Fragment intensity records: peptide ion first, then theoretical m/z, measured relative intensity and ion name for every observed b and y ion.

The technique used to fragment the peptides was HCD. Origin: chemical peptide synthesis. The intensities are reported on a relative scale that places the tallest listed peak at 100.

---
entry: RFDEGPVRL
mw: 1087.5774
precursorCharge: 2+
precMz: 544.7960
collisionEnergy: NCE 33
mz: [132.102, 271.176, 288.203, 303.138, 304.177, 351.664, 401.198, 419.204, 479.249, 484.324, 541.346, 548.246, 605.268, 670.388, 702.321, 785.415, 801.389, 932.484]
intensity: [8, 35, 4, 2, 7, 11, 2, 100, 45, 5, 73, 51, 70, 87, 3, 21, 41, 28]
label: ["y1", "y5 2+", "y2", "b5 2+", "b2", "b6 2+", "b7 2+", "b3", "b8 2+", "y4", "y5", "b4", "b5", "y6", "b6", "y7", "b7", "y8"]

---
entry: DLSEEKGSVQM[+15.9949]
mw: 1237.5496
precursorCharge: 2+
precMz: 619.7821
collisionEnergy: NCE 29
mz: [166.053, 229.118, 294.112, 316.150, 393.180, 445.193, 505.727, 537.234, 562.269, 574.235, 665.329, 702.330, 759.352, 794.371, 846.384, 923.414, 945.452, 1010.446, 1073.511]
intensity: [100, 44, 27, 11, 3, 3, 8, 6, 2, 8, 12, 2, 6, 20, 16, 14, 19, 60, 18]
label: ["y1", "b2", "y2", "b3", "y3", "b4", "y9 2+", "y5", "y10 2+", "b5", "y6", "b6", "b7", "y7", "b8", "y8", "b9", "y9", "b10"]

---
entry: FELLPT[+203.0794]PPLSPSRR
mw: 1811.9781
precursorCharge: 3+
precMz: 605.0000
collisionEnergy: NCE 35
mz: [175.119, 277.118, 390.202, 406.741, 455.267, 503.286, 515.305, 602.337, 655.857, 712.399, 768.941, 812.474, 909.526]
intensity: [11, 100, 42, 4, 74, 2, 3, 4, 8, 2, 3, 4, 13]
label: ["y1", "b2", "b3", "y7 2+", "y8 2+", "b4", "y4", "y5", "y10 2+", "y11 2+", "y12 2+", "y7", "y8"]

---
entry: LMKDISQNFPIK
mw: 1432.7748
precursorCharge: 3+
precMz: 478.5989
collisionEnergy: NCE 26
mz: [147.113, 245.132, 252.663, 260.197, 301.173, 344.689, 357.250, 373.227, 373.713, 408.718, 417.229, 465.739, 488.254, 504.318, 539.273, 587.800, 595.332, 601.338, 618.361, 644.342, 660.853, 688.370, 746.420, 816.428, 833.452, 930.471, 946.536, 1061.563, 1077.540, 1174.593]
intensity: [29, 16, 2, 9, 2, 5, 73, 2, 3, 9, 3, 8, 23, 35, 4, 4, 100, 28, 63, 3, 100, 11, 23, 18, 27, 9, 9, 24, 3, 2]
label: ["y1", "b2", "y4 2+", "y2", "b5 2+", "b6 2+", "y3", "b3", "y6 2+", "b7 2+", "y7 2+", "b8 2+", "b4", "y4", "b9 2+", "b10 2+", "y10 2+", "b5", "y5", "b11 2+", "y11 2+", "b6", "y6", "b7", "y7", "b8", "y8", "y9", "b9", "b10"]

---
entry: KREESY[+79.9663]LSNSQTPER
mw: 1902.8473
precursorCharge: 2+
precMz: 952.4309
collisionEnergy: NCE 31
mz: [175.119, 285.203, 401.214, 414.246, 502.262, 543.289, 630.321, 888.383, 986.434, 1361.573, 1619.658, 1729.743]
intensity: [37, 22, 35, 9, 8, 29, 8, 100, 9, 25, 8, 10]
label: ["y1", "b2", "y3", "b3", "y4", "b4", "y5", "y14 2+", "b7", "y11", "y13", "b14"]

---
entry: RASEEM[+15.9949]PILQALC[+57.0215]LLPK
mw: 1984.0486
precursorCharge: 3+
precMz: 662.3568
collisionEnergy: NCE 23
mz: [147.113, 244.166, 315.178, 357.250, 360.653, 372.228, 407.746, 409.179, 444.220, 465.721, 470.334, 471.776, 522.263, 528.318, 573.263, 586.292, 621.811, 630.364, 633.386, 678.353, 706.904, 720.298, 743.448, 758.368, 771.425, 814.486, 814.910, 835.946, 871.452, 930.435, 942.544, 1043.519, 1055.628, 1168.712, 1171.578, 1242.615, 1265.765, 1355.699]
intensity: [4, 54, 2, 14, 29, 3, 2, 18, 3, 73, 4, 7, 37, 12, 10, 19, 42, 20, 23, 8, 1, 100, 33, 13, 8, 46, 16, 2, 15, 34, 62, 13, 69, 1, 3, 2, 7, 1]
label: ["y1", "y2", "b3", "y3", "b6 2+", "y6 2+", "y7 2+", "b7 2+", "b4", "b8 2+", "y4", "y8 2+", "b9 2+", "y9 2+", "b5", "b10 2+", "b11 2+", "y5", "y11 2+", "b12 2+", "y12 2+", "b6", "y6", "b13 2+", "y13 2+", "y7", "b14 2+", "y14 2+", "b15 2+", "b8", "y8", "b9", "y9", "y10", "b10", "b11", "y11", "b12"]

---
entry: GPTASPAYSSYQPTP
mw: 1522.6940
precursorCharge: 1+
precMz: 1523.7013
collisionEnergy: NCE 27
mz: [116.071, 217.118, 256.129, 314.171, 327.166, 414.198, 442.230, 511.251, 582.288, 605.293, 745.352, 779.357, 832.384, 919.416, 942.420, 1082.479, 1110.510, 1197.542, 1210.537, 1268.579, 1307.590, 1408.638]
intensity: [2, 3, 5, 17, 4, 9, 12, 3, 11, 2, 33, 12, 24, 16, 6, 29, 36, 7, 100, 2, 6, 30]
label: ["y1", "y2", "b3", "y3", "b4", "b5", "y4", "b6", "b7", "y5", "b8", "y7", "b9", "b10", "y8", "b11", "y10", "y11", "b12", "y12", "b13", "b14"]

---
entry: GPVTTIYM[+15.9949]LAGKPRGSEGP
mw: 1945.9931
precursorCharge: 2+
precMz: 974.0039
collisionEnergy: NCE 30
mz: [155.081, 254.150, 355.198, 456.245, 569.329, 602.289, 689.843, 699.342, 732.393, 746.385, 796.909, 827.437, 847.433, 879.428, 884.458, 887.961, 916.472, 955.496, 992.512, 1063.549, 1068.580, 1215.615, 1248.666, 1378.678, 1491.762, 1592.810]
intensity: [19, 15, 19, 11, 11, 4, 11, 100, 7, 7, 15, 15, 19, 7, 70, 11, 7, 52, 4, 7, 33, 26, 7, 41, 11, 7]
label: ["b2", "b3", "b4", "b5", "b6", "y6", "y13 2+", "y7", "b7", "y14 2+", "y15 2+", "y8", "y16 2+", "b8", "y9", "b17 2+", "b18 2+", "y10", "b9", "b10", "y11", "y12", "b12", "y13", "y14", "y15"]

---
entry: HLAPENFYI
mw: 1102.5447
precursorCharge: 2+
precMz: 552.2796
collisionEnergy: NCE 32
mz: [132.102, 251.150, 274.645, 295.165, 322.187, 331.666, 405.201, 548.283, 662.326, 809.394, 972.457]
intensity: [20, 21, 6, 35, 32, 6, 5, 22, 100, 86, 7]
label: ["y1", "b2", "b5 2+", "y2", "b3", "b6 2+", "b7 2+", "b5", "b6", "b7", "b8"]

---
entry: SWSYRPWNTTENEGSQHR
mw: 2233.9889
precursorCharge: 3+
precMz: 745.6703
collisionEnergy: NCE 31
mz: [175.119, 274.119, 292.649, 312.178, 361.151, 414.191, 440.236, 478.713, 527.268, 529.237, 539.249, 579.760, 584.290, 589.773, 680.315, 713.333, 761.839, 826.360, 827.375, 856.398, 937.930, 956.418, 963.447, 981.446, 1057.466, 1074.486, 1077.490, 1158.513, 1178.538, 1272.556, 1279.585, 1408.628, 1555.688, 1651.714]
intensity: [26, 44, 4, 9, 5, 4, 5, 3, 7, 3, 4, 2, 55, 3, 17, 20, 2, 4, 45, 8, 12, 33, 10, 100, 16, 2, 12, 7, 6, 3, 3, 4, 3, 2]
label: ["y1", "b2", "y5 2+", "y2", "b3", "y7 2+", "y3", "y8 2+", "y4", "y9 2+", "b8 2+", "y10 2+", "y5", "b9 2+", "b5", "y6", "b12 2+", "b13 2+", "y7", "y14 2+", "y15 2+", "y8", "b7", "y16 2+", "y9", "y17 2+", "b8", "y10", "b9", "y11", "b10", "b11", "y13", "b13"]

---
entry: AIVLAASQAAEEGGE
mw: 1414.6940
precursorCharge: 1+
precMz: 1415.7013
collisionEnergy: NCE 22
mz: [284.197, 397.281, 468.318, 539.355, 591.226, 626.387, 754.446, 790.321, 825.483, 877.353, 896.520, 948.391, 1019.428, 1025.563, 1132.512, 1154.605, 1211.627, 1231.580, 1268.648]
intensity: [3, 4, 13, 30, 2, 16, 38, 14, 100, 28, 64, 16, 11, 64, 11, 69, 21, 6, 13]
label: ["b3", "b4", "b5", "b6", "y6", "b7", "b8", "y8", "b9", "y9", "b10", "y10", "y11", "b11", "y12", "b12", "b13", "y13", "b14"]